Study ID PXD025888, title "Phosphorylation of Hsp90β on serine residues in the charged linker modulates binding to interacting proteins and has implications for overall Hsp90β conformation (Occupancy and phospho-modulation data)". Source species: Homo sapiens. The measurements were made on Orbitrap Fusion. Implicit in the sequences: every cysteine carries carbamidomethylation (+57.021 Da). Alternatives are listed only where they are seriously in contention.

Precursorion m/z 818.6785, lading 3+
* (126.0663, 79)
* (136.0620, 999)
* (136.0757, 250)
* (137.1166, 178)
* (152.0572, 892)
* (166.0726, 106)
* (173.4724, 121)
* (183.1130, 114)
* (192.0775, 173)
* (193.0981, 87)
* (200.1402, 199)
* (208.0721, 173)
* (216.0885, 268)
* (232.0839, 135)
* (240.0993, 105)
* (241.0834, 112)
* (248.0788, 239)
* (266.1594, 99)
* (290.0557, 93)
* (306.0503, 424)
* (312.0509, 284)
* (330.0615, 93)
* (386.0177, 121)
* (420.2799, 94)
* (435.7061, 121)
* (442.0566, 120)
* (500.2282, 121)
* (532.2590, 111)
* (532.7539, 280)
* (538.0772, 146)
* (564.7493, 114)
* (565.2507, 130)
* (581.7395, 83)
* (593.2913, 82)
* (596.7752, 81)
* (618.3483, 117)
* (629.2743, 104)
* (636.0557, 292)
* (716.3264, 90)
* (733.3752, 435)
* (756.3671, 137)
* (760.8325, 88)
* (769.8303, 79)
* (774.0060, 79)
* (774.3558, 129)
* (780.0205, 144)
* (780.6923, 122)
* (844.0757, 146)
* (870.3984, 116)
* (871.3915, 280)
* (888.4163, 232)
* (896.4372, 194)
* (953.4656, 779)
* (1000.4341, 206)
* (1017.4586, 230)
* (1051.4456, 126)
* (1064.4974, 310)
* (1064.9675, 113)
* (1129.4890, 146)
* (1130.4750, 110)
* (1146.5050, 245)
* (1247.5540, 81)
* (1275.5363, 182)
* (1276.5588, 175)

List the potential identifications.
QVTR[+10.0083]DYDEEEQGYDS[+79.9663]EK[+8.0142]EK[+8.0142]
Probability: 99%

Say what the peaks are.
420.2799 -> y(3), 716.3264 -> y(5), 1051.4456 -> y(8), 888.4163 -> b(7), 1017.4586 -> b(8), 1146.5050 -> b(9), 1275.5363 -> b(10), 137.1166 -> y(1)-H2O, 266.1594 -> y(2)-H2O, 618.3483 -> y(5)-H3PO4, 733.3752 -> y(6)-H3PO4, 896.4372 -> y(7)-H3PO4, 953.4656 -> y(8)-H3PO4, 581.7395 -> y(9)-NH3++, 1064.9675 -> y(17)-H3PO4++, 593.2913 -> b(5)-NH3, 756.3671 -> b(6)-NH3, 870.3984 -> b(7)-H2O, 871.3915 -> b(7)-NH3, 435.7061 -> b(7)-H2O++, 1000.4341 -> b(8)-NH3, 500.2282 -> b(8)-H2O++, 564.7493 -> b(9)-H2O++, 629.2743 -> b(10)-H2O++, 200.1402 -> a(2), 1247.5540 -> a(10), 136.0757 -> Imm-Y, 565.2507 -> b(9)-H2O++ M+1, 1276.5588 -> b(10) M+1

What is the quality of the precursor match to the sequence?
The m/z calculates to 818.6779, so the error is +0.8 ppm.

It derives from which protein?
Serine/arginine-rich splicing factor 11 (SRSF11, Q05519), residues 420 to 438.

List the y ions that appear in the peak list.
y3, y5 and y8.